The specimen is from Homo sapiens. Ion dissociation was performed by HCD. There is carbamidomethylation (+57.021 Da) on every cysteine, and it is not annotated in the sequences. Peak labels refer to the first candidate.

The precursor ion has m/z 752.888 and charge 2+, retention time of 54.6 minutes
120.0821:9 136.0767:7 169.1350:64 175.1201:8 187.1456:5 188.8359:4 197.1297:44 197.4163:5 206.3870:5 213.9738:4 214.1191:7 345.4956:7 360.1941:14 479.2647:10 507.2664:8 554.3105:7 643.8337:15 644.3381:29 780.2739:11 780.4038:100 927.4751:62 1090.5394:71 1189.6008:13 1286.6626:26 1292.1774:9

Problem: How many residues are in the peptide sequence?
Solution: Number of residues: 12.

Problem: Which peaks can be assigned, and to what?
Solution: 175.1201: y1 | 554.3105: y4 | 780.4038: y6 | 927.4751: y7 | 1090.5394: y8 | 1189.6008: y9 | 1286.6626: y10 | 643.8337: y10++ | 169.1350: internal PV-CO | 197.1297: internal PV | 360.1941: internal PVY | 507.2664: internal PVYF | 120.0821: immonium F | 136.0767: immonium Y

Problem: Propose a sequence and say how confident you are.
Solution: FAPVYFPEELHR (near certain)

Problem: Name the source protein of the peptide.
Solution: Heme oxygenase 1 (HMOX1, P09601), residues 74 to 85.

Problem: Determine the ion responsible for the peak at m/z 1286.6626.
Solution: What appears at m/z 1286.6626 is y10, namely the last 10 residues (PVYFPEELHR), charge 1+.

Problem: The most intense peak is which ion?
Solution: It is y6 at m/z 780.4038: the last 6 residues (PEELHR), charge 1+.